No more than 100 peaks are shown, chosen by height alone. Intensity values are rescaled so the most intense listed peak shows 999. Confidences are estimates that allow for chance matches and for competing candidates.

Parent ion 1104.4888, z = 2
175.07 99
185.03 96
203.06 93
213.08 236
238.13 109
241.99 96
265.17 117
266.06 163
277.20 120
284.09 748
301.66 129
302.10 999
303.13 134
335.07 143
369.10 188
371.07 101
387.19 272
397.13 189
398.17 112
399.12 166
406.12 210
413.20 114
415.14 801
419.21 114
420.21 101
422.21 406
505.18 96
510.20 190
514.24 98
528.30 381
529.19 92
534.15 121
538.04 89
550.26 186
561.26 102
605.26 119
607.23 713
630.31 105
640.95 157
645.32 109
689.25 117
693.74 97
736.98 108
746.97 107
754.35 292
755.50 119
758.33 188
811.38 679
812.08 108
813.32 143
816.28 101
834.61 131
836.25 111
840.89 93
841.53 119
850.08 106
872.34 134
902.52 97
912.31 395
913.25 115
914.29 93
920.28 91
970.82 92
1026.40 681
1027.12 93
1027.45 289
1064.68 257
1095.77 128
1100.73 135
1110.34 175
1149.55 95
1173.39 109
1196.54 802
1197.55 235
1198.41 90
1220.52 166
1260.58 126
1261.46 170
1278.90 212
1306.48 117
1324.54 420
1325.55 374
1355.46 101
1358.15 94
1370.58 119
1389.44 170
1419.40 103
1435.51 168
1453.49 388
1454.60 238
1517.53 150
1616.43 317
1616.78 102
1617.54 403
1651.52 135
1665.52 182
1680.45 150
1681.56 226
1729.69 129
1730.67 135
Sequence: ETAIIYEQSM(+15.99)NTGFGQSC(+57.02)R [0.99]
Modified residues: oxidation on M10 and carbamidomethylation on C18 | Matched intensity: 42% | Cleavages seen: 15 of 18 | From protein: thiosulfate sulfurtransferase (Tery_4532, Q10W62) | Protein positions: 92-110 | Taxon: Trichodesmium erythraeum | Residues the ladder does not order: E1-A3, E7-Q8
Annotated peaks: 175.07 (y1 +R), 335.07 (y2 +C(+57.02)), 422.21 (y3 +S), 550.26 (y4 +Q), 607.23 (y5 +G), 754.35 (y6 +F), 811.38 (y7 +G), 912.31 (y8 +T), 1026.40 (y9 +N), 1173.39 (y10 +M(+15.99)), 1260.58 (y11 +S), 1517.53 (y13 +EQ), 840.89 (y14 2+ +Y), 302.10 (b3 +ETA), 415.14 (b4 +I), 528.30 (b5 +I), 1370.58 (y12-H2O), 213.08 (b2-H2O), 284.09 (b3-H2O), 397.13 (b4-H2O), 510.20 (b5-H2O), 203.06 (a2), 387.19 (a4), 529.19 (b5 isotope), 755.50 (y6 isotope), 913.25 (y8 isotope)

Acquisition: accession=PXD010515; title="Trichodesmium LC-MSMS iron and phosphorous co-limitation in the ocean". Sample from Trichodesmium erythraeum IMS101. Sample conditions: strain: IMS101. Digestion enzyme: trypsin. Measured on Orbitrap Fusion. MS2 resolution: low (0.5 m/z tolerance).